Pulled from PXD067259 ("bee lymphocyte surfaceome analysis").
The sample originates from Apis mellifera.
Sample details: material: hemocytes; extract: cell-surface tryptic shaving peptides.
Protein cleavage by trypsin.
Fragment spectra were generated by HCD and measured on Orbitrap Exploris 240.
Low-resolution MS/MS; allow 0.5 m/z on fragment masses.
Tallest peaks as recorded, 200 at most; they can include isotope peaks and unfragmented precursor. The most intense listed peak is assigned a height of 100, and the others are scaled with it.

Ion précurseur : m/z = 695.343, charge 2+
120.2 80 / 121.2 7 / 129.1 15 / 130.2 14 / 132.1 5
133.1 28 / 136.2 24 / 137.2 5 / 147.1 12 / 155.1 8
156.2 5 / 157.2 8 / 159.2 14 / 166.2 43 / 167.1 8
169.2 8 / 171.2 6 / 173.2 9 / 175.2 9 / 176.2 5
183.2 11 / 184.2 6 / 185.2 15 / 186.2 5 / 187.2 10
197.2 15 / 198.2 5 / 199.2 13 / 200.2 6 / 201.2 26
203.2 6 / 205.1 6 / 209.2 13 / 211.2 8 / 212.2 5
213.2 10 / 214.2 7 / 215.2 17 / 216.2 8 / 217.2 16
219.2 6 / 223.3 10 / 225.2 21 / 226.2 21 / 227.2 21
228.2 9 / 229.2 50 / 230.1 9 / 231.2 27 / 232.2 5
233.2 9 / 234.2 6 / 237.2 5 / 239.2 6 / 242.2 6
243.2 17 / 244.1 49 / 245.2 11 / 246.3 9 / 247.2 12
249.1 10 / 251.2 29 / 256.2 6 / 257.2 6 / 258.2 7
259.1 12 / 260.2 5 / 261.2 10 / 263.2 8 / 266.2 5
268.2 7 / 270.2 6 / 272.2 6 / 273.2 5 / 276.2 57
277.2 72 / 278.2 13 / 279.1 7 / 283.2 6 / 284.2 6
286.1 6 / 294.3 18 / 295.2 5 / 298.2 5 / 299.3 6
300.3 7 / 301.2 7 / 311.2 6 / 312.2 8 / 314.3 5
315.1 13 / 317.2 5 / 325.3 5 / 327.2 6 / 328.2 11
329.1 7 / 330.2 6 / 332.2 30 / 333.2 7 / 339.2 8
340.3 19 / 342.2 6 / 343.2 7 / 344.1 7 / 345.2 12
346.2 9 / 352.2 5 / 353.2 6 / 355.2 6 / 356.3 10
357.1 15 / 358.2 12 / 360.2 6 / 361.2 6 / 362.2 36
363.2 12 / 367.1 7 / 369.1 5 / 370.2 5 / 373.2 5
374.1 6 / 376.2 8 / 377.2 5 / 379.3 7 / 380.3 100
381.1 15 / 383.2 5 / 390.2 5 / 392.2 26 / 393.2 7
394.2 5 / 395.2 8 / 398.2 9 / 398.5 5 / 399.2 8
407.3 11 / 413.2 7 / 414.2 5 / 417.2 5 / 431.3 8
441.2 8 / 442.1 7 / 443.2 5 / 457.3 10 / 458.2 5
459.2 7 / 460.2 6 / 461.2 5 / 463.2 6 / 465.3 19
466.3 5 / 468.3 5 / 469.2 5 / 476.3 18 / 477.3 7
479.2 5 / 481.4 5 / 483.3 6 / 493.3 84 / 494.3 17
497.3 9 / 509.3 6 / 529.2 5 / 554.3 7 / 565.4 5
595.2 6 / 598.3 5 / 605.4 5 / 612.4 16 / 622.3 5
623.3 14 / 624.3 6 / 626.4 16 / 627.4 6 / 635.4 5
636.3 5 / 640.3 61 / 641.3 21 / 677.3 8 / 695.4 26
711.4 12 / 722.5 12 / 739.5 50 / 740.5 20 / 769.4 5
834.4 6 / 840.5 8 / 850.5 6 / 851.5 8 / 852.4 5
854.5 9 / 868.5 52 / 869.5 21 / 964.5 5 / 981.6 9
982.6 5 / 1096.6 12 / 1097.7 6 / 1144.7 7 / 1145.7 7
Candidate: NQHLFVELDQF (0.99)
Modified residues: none; Chemical formula: C64H92N16O19; Monoisotopic mass: 1388.6725 Da; Matched intensity: 39%; Bond coverage: 9 of 10; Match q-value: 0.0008; Source protein: Hexamerin 110 (Hex110, A0A7M6UMR7); Neutral mass: 1388.671 Da
What each peak is: 380.3 -> b3 | 493.3 -> b4 | 120.2 -> imm. F | 277.2 -> y2-NH3 | 640.3 -> b5 | 276.2 -> y2-H2O | 868.5 -> b7 | 739.5 -> b6 | 166.2 -> y1 | 362.2 -> b3-H2O | 392.2 -> y3-NH3 | 869.5 -> b7 isotope | 225.2 -> b2-H2O | 641.3 -> b5 isotope | 740.5 -> b6 isotope | 465.3 -> a4 | 294.3 -> y2 | 476.3 -> b4-NH3 | 494.3 -> b4 isotope | 215.2 -> a2 | 243.2 -> b2 | 381.1 -> b3 isotope | 623.3 -> b5-NH3 | 1096.6 -> b9 | 981.6 -> b8 | 851.5 -> b7-NH3 | 477.3 -> b4-NH3 isotope | 393.2 -> y3-NH3 isotope | 1097.7 -> b9 isotope | 624.3 -> b5-NH3 isotope | 850.5 -> b7-H2O | 852.4 -> b7-NH3 isotope | 964.5 -> b8-NH3 | 352.2 -> a3 | 982.6 -> b8 isotope